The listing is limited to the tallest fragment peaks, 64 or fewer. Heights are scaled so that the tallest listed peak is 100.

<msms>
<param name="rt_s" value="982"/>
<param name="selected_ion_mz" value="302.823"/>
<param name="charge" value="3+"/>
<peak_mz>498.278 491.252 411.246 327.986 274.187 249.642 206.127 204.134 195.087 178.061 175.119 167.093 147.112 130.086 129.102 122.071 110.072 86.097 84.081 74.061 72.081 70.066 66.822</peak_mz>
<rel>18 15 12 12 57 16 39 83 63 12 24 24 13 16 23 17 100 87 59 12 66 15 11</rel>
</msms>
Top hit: GHVDSHVR, 99%
Share of listed intensity explained: 53%; Backbone bonds with an ion: 5 of 7; Source protein: Glycerol-3-phosphate dehydrogenase [NAD(+)] 1 (GPD1, Q00055); Protein positions: 139-146; Measured neutral mass: 905.447 Da
Explained peaks: y1+ +R at 175.119 | y2+ +V at 274.187 | y3+ +H at 411.246 | y3++ at 206.127 | y4+ +S at 498.278 | y4++ at 249.642 | b2+ +GH at 195.087 | a2+ at 167.093 | V immonium at 72.081 | H immonium at 110.072

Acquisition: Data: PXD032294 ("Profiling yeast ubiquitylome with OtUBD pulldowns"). The biological material was derived from Saccharomyces cerevisiae. Recorded for this sample: material: whole cell lysate, affinity pulldown eluate; medium: YPD; time: mid-exponential phase. Peptides were produced with trypsin as the protease. The spectra were recorded on Q Exactive.